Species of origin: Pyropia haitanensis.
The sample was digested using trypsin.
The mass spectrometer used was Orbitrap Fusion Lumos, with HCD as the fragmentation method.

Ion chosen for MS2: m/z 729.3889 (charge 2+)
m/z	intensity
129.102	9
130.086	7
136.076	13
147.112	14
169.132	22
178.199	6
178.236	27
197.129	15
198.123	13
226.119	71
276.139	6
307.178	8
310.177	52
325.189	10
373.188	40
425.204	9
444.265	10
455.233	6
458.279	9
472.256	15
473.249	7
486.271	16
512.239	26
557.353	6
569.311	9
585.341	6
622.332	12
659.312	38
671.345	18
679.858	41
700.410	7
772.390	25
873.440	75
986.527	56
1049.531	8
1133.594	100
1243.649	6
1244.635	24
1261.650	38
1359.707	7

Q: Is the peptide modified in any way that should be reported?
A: No, nothing to report.

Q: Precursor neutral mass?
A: 1456.763 Da. Working: subtract the proton mass 1.00728 from the m/z, then multiply by 2.

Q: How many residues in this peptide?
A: Residue count: 12.

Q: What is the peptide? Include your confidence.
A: VPQFITLFSDYK - 99%

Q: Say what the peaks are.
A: 129.10: y1-H2O | 130.09: y1-NH3 | 136.08: Imm-Y | 147.11: y1 | 169.13: a2 | 197.13: b2 | 198.12: int(PQ-CO) | 226.12: int(PQ) | 307.18: b3-H2O | 310.18: y2 | 325.19: b3 | 373.19: int(PQF) | 425.20: y3 | 444.27: a4 | 455.23: b4-NH3 | 472.26: b4 | 486.27: int(PQFI) | 512.24: y4 | 585.34: b5 | 622.33: y10-H2O²⁺ | 659.31: y5 | 671.35: y11-NH3²⁺ | 679.86: y11²⁺ | 700.41: int(PQFITL) | 772.39: y6 | 873.44: y7 | 986.53: y8 | 1133.59: y9 | 1243.65: y10-H2O | 1244.64: y10-NH3 | 1261.65: y10

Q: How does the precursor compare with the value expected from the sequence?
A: That is an error of +2.1 ppm, since the calculated m/z is 729.3874.

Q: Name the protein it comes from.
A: Phycobiliprotein ApcE (apcE, Q1XDM4, Pyropia yezoensis), residues 424 to 435 (shared; other genes: 1).

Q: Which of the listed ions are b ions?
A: b2, b3, b4 and b5.

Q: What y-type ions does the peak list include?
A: y1, y2, y3, y4, y5, y6, y7, y8, y9, y10 and y11.